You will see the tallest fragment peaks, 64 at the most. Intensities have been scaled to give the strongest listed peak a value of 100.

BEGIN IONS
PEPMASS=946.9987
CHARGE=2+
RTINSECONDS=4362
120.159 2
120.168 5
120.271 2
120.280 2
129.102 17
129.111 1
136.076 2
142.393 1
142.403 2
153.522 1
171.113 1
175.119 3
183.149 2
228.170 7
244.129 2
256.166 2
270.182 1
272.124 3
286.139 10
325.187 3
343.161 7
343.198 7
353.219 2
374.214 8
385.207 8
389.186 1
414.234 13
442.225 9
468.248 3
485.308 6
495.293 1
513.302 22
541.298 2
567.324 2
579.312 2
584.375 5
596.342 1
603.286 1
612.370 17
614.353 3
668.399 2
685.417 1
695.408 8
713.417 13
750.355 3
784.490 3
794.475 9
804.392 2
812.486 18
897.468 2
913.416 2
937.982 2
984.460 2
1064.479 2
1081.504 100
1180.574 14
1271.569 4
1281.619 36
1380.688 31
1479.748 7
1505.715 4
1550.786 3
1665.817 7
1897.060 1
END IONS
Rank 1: VKDAVVTVPAYFNDAQR
P(correct): 0.99
Modifications: none
Elemental formula: C85H133N23O26
Calculated mass: 1891.9792 Da
Precursor error: +1.9 ppm
Bonds covered: 14 of 16
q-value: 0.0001
Protein match: Uncharacterized protein (AXG93_4324s1140, A0A176VZV9)
Organism: Marchantia polymorpha
Precursor neutral mass: 1891.983 Da
Residues whose order the peaks leave open: N13-D14, A15-Q16
Fragment assignments:
129.111 → R immonium
136.076 → Y immonium
171.113 → int AV
175.119 → y1
228.170 → b2
244.129 → int KD
270.182 → int AVV
286.139 → int DAV
325.187 → b3-H2O
343.198 → b3
374.214 → y3
385.207 → int DAVV
414.234 → b4
485.308 → a5
495.293 → b5-H2O
513.302 → b5
584.375 → a6
603.286 → y5
612.370 → b6
695.408 → b7-H2O
713.417 → b7
750.355 → y6
784.490 → a8
794.475 → b8-H2O
812.486 → b8
897.468 → y16++
913.416 → y7
937.982 → p-H2O++
984.460 → y8
1064.479 → y9-NH3
1081.504 → y9
1180.574 → y10
1281.619 → y11
1380.688 → y12
1479.748 → y13
1550.786 → y14
1665.817 → y15

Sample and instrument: The biological source of the sample is Marchantia polymorpha. Conditions of this sample: run type: fraction series; material: thallus with rhizoids; pooled conditions: Tak-1, Tak-2, Mpfer-1, Mpmri-1; extract: strong cation exchange fractionation; fraction: SCX fraction 7. For digestion, trypsin was used. The peptide ions were fragmented by HCD; the mass spectrometer was Q Exactive Plus.